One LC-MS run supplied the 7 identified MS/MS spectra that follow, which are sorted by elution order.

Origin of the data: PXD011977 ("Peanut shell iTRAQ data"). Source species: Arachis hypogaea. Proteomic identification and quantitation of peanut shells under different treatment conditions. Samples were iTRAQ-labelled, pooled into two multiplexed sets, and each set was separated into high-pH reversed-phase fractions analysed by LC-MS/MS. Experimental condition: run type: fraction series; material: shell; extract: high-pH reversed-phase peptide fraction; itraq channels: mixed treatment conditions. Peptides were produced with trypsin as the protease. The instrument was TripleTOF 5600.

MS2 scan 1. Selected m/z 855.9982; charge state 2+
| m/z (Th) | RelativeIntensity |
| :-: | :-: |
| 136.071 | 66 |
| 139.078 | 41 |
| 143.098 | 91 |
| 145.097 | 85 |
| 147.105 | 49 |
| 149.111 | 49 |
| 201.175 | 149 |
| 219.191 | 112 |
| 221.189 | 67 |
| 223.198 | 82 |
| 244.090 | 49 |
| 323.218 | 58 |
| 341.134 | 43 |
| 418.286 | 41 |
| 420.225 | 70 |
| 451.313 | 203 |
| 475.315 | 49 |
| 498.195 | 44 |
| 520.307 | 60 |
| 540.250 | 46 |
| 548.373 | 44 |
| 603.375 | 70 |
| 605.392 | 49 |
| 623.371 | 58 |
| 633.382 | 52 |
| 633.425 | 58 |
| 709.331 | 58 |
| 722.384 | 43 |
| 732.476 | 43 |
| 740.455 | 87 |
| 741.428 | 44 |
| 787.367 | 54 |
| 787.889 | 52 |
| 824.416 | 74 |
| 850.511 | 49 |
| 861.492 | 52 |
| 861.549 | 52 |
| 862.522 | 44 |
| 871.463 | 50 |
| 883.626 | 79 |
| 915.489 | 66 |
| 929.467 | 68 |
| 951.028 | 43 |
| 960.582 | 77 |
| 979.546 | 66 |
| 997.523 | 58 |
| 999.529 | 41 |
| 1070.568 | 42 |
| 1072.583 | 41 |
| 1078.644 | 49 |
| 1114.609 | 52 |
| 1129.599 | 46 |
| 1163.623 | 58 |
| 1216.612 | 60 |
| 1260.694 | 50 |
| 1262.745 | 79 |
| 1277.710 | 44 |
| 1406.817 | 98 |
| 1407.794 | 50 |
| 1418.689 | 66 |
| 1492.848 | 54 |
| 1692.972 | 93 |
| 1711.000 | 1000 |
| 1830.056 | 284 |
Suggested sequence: [iTRAQ8plex]-GSAIVEVQGDK[iTRAQ8plex]
Estimated probability: 90%
Modified residues: an iTRAQ 8-plex tag on the N-terminus and an iTRAQ 8-plex tag on K11; Error: +2.6 ppm; Cleavages seen: 8 of 10
Peak labels:
| m/z | ion |
|---|---|
| 451.313 | y(1) |
| 623.371 | y(3) |
| 850.511 | y(5) |
| 979.546 | y(6) |
| 1262.745 | y(9) |
| 520.307 | b(3) |
| 633.382 | b(4) |
| 861.492 | b(6) |
| 960.582 | b(7) |
| 1260.694 | b(10) |
| 605.392 | a(4) |
| 1711.000 | prec |

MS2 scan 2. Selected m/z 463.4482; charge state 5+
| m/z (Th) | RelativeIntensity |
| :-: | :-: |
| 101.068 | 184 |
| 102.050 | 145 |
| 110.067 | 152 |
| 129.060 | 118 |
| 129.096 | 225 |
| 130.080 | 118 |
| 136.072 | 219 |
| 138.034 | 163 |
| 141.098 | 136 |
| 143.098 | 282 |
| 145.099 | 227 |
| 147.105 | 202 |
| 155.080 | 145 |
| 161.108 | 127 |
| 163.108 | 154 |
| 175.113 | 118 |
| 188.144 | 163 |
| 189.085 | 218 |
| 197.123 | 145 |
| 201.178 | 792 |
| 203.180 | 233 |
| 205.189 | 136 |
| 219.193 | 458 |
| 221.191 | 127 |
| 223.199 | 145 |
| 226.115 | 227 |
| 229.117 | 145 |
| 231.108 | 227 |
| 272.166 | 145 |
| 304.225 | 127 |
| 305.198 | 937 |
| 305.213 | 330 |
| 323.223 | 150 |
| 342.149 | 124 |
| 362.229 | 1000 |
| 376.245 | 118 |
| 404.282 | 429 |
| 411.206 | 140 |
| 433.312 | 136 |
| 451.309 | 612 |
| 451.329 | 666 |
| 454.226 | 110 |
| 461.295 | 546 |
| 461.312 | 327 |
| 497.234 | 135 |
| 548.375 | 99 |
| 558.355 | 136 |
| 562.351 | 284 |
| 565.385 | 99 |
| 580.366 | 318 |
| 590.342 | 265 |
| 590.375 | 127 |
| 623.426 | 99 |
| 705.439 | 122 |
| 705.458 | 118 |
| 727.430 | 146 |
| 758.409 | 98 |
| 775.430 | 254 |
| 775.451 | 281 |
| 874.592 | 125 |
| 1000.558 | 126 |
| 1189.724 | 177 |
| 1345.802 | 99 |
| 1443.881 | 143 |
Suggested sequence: [iTRAQ8plex]-GVEQGPQIDTEQFEK[iTRAQ8plex]
Estimated probability: 90%
Modified residues: an iTRAQ 8-plex tag on the N-terminus and an iTRAQ 8-plex tag on K15; Error: -2.7 ppm; Cleavages seen: 6 of 14; Protein match: aldehyde dehydrogenase (NAD(+)) (Ahy_B01g054897, A0A445AUI1); Residues: 377-391
Peak labels:
| m/z | ion |
|---|---|
| 580.366 | y(2) |
| 727.430 | y(3) |
| 362.229 | b(1) |
| 461.295 | b(2) |
| 590.342 | b(3) |
| 775.430 | b(5) |
| 758.409 | b(5)-NH3 |
| 433.312 | a(2) |
| 562.351 | a(3) |
| 454.226 | PQID internal |
| 305.213 | cleaved tag |

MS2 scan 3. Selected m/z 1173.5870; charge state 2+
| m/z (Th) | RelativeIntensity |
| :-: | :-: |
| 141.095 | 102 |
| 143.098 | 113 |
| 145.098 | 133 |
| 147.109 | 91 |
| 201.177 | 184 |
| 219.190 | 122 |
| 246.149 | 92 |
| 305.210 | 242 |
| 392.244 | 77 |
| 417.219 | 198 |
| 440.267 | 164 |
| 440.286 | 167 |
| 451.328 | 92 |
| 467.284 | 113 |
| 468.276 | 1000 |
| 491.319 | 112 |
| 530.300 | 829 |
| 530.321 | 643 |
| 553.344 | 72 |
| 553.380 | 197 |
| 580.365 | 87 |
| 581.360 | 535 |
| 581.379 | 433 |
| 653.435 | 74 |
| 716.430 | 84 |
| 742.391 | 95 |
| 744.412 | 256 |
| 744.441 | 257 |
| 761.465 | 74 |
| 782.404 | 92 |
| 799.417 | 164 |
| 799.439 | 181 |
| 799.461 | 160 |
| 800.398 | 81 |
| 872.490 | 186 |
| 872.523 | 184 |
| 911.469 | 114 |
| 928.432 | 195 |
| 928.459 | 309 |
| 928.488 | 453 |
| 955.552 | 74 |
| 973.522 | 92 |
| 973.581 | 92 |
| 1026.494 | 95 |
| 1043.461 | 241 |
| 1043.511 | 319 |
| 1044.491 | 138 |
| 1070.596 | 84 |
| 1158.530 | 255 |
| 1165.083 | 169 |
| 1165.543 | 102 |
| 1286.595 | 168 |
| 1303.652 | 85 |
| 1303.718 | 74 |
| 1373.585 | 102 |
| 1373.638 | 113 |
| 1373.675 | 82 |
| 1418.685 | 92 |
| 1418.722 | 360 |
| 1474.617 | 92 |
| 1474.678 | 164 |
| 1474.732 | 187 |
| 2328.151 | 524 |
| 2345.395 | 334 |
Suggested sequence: [iTRAQ8plex]-YIYQTSQDDEGPDLGNAR
Estimated probability: 99%
Modified residues: an iTRAQ 8-plex tag on the N-terminus; Error: +22.0 ppm; Cleavages seen: 11 of 17
Peak labels:
| m/z | ion |
|---|---|
| 417.219 | y(4) |
| 530.300 | y(5) |
| 742.391 | y(7) |
| 799.417 | y(8) |
| 928.459 | y(9) |
| 1043.461 | y(10) |
| 1373.585 | y(13) |
| 1474.617 | y(14) |
| 468.276 | b(1) |
| 581.360 | b(2) |
| 744.412 | b(3) |
| 872.490 | b(4) |
| 973.522 | b(5) |
| 1303.652 | b(8) |
| 1418.685 | b(9) |
| 440.286 | a(1) |
| 716.430 | a(3) |
| 305.210 | cleaved tag |

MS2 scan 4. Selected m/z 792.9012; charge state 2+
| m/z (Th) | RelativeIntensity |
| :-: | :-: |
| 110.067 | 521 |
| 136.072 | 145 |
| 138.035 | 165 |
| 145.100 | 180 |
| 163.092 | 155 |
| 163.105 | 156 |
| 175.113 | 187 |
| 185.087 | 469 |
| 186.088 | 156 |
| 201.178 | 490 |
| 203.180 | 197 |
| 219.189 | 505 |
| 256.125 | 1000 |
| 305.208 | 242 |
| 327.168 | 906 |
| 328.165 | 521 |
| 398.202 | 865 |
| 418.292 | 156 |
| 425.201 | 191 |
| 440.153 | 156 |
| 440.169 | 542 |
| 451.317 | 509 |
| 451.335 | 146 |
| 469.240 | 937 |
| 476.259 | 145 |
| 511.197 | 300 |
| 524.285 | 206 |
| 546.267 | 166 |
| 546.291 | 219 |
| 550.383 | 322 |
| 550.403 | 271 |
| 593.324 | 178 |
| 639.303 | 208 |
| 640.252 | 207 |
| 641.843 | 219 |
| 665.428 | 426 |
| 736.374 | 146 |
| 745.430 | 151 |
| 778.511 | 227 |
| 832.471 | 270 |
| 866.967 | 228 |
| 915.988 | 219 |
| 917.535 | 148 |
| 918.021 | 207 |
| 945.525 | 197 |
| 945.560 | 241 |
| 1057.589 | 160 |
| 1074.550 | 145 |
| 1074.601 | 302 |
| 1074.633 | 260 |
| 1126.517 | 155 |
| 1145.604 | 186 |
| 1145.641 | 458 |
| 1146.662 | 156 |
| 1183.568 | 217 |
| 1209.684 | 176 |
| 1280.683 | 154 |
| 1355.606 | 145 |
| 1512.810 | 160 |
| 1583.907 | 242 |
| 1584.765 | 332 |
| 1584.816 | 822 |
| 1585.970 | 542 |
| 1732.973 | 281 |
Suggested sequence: [Acetyl]-MEHAELSTEQVLR
Estimated probability: 90%
Modified residues: acetylation on the N-terminus; Error: +16.7 ppm; Cleavages seen: 5 of 12
Peak labels:
| m/z | ion |
|---|---|
| 745.430 | y(6) |
| 945.525 | y(8) |
| 1145.604 | y(10) |
| 641.843 | y(11)²⁺ |
| 440.153 | b(3) |
| 511.197 | b(4) |
| 640.252 | b(5) |
| 1584.765 | prec |

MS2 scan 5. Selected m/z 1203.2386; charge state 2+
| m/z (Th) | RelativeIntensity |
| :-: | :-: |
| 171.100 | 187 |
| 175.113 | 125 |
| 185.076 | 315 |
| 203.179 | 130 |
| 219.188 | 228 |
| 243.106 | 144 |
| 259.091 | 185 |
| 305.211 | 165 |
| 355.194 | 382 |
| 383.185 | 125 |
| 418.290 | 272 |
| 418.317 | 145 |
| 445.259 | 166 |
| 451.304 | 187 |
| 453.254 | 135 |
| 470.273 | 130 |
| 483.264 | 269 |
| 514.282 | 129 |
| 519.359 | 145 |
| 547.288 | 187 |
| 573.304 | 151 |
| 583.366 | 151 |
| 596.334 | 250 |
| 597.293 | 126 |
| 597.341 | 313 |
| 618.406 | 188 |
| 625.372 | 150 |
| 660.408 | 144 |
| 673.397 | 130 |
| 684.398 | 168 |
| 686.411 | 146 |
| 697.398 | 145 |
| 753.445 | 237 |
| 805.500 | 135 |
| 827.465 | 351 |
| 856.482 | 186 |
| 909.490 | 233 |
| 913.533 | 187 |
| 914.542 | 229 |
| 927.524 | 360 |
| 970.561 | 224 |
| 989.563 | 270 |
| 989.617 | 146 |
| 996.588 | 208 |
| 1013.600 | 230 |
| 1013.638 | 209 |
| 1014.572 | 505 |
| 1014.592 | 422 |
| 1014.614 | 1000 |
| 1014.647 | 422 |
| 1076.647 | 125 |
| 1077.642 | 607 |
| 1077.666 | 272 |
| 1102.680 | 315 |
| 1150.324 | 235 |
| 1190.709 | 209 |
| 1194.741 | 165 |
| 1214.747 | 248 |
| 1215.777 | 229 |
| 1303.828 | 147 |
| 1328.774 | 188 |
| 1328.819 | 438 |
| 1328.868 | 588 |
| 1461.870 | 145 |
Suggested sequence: [iTRAQ8plex]-LTVEQNIIIPNIQSSK[iTRAQ8plex]
Estimated probability: 90%
Modified residues: an iTRAQ 8-plex tag on the N-terminus and an iTRAQ 8-plex tag on K16; Error: +19.8 ppm; Cleavages seen: 7 of 15; Protein match: Ferredoxin--nitrite reductase, chloroplastic (Ahy_B10g103087, A0A444X377); Residues: 429-444
Peak labels:
| m/z | ion |
|---|---|
| 625.372 | y(3) |
| 753.445 | y(4) |
| 1077.642 | y(7) |
| 1190.709 | y(8) |
| 418.290 | b(1) |
| 618.406 | b(3) |
| 989.563 | b(6) |
| 1328.819 | b(9) |
| 305.211 | cleaved tag |

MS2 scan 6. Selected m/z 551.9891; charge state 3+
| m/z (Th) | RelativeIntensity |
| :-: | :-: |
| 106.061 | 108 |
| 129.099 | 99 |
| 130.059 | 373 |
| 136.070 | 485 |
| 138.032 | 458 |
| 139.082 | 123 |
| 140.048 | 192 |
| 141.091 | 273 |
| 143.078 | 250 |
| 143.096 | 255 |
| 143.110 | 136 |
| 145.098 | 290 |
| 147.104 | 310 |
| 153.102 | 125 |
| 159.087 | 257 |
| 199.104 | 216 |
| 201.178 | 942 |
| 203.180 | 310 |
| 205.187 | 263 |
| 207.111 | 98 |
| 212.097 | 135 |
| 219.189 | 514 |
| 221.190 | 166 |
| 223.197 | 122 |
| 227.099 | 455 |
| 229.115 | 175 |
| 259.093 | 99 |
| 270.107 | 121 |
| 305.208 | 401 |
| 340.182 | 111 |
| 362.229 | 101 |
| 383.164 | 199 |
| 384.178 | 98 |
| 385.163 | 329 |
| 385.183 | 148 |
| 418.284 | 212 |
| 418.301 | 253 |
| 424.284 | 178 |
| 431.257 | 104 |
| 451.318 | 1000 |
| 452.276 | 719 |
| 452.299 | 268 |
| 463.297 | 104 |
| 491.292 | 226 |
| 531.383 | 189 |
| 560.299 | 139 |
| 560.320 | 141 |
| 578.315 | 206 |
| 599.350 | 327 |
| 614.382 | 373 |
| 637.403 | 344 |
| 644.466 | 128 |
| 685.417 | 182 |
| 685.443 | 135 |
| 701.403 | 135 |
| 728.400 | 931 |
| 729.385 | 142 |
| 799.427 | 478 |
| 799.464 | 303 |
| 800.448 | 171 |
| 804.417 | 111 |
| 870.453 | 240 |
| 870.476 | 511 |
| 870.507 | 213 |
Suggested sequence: [iTRAQ8plex]-FFEAAVAYK[iTRAQ8plex]
Estimated probability: 99%
Modified residues: an iTRAQ 8-plex tag on the N-terminus and an iTRAQ 8-plex tag on K9; Error: +4.1 ppm; Cleavages seen: 8 of 8
Peak labels:
| m/z | ion |
|---|---|
| 451.318 | y(1) |
| 614.382 | y(2) |
| 685.417 | y(3) |
| 452.276 | b(1) |
| 599.350 | b(2) |
| 728.400 | b(3) |
| 799.427 | b(4) |
| 870.476 | b(5) |
| 424.284 | a(1) |

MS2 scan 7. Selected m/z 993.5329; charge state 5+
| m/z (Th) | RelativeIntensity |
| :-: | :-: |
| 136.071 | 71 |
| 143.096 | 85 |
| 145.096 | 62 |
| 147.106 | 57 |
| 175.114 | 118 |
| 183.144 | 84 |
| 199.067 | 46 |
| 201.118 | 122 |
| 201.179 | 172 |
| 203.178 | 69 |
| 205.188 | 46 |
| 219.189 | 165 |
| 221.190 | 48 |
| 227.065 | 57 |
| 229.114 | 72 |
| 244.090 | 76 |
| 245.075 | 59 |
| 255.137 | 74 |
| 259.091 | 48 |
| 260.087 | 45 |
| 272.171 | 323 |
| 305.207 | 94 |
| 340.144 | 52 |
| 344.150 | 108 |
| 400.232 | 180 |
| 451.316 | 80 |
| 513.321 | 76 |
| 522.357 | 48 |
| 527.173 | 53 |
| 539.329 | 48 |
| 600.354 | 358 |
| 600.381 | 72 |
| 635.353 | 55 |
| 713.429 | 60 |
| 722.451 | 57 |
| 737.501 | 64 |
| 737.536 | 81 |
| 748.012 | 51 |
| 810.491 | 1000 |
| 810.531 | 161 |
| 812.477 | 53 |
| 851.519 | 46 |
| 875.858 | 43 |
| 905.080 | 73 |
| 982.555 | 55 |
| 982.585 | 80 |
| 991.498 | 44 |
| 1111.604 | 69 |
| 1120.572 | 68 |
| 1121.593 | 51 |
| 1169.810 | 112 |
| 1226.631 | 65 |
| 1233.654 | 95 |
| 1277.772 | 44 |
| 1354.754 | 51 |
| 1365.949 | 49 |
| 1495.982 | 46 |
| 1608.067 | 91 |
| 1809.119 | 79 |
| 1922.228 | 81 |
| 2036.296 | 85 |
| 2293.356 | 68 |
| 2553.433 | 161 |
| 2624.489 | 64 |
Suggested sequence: [iTRAQ8plex]-K[iTRAQ8plex]K[iTRAQ8plex]PVEISNLNEESGDAVEDLDDVAEQDEGDPISLQPR
Estimated probability: 90%
Modified residues: an iTRAQ 8-plex tag on the N-terminus, an iTRAQ 8-plex tag on K1 and an iTRAQ 8-plex tag on K2; Error: +18.7 ppm; Cleavages seen: 16 of 36; Protein match: Eukaryotic translation initiation factor 2 subunit beta (Ahy_A01g004229, A0A445EVB2); Residues: 67-103
Peak labels:
| m/z | ion |
|---|---|
| 272.171 | y(2) |
| 400.232 | y(3) |
| 513.321 | y(4) |
| 600.354 | y(5) |
| 713.429 | y(6) |
| 810.491 | y(7) |
| 737.501 | b(1) |
| 1169.810 | b(2) |
| 1365.949 | b(4) |
| 1608.067 | b(6) |
| 1809.119 | b(8) |
| 905.080 | b(8)²⁺ |
| 1922.228 | b(9) |
| 2036.296 | b(10) |
| 722.451 | b(11)³⁺ |
| 2553.433 | b(15) |
| 2624.489 | b(16) |
| 260.087 | SGD internal |
| 344.150 | VED internal |